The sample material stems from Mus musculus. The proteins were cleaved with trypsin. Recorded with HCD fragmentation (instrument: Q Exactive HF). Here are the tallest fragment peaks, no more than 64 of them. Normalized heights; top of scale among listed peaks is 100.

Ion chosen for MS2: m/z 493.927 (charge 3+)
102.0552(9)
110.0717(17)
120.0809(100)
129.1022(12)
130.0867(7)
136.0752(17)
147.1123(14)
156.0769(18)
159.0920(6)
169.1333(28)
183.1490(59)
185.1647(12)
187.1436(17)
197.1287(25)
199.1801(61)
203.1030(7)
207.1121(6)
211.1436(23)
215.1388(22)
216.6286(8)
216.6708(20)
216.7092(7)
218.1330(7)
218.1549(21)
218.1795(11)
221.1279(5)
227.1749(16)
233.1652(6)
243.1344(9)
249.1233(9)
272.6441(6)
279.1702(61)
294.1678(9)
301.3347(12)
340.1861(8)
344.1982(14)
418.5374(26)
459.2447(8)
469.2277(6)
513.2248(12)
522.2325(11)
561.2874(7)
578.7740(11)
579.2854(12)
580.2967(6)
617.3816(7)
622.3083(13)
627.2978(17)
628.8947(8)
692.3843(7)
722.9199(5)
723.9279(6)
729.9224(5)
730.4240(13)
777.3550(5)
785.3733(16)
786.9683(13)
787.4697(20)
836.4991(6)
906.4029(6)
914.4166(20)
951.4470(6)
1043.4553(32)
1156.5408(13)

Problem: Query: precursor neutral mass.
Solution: It is 1478.759 Da, since (m/z − 1.00728) × 3 gives that value.

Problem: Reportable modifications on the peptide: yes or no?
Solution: None.

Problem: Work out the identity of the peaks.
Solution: imm(F) (120.0809); a2 (199.1801); y7 (1043.4553); y9(3+) (418.5374); y6 (914.4166); y1 (156.0769); imm(Y) (136.0752); y9(2+) (627.2978); imm(H) (110.0717); y5 (785.3733); b2 (227.1749); y8 (1156.5408); y4 (622.3083); y7-H2O(2+) (513.2248); y7(2+) (522.2325); y8(2+) (578.7740); imm(E) (102.0552); internal PLE (340.1861); y3 (459.2447); internal PLEE (469.2277)

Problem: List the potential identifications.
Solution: LLPLEEYYRFH, confident, 99%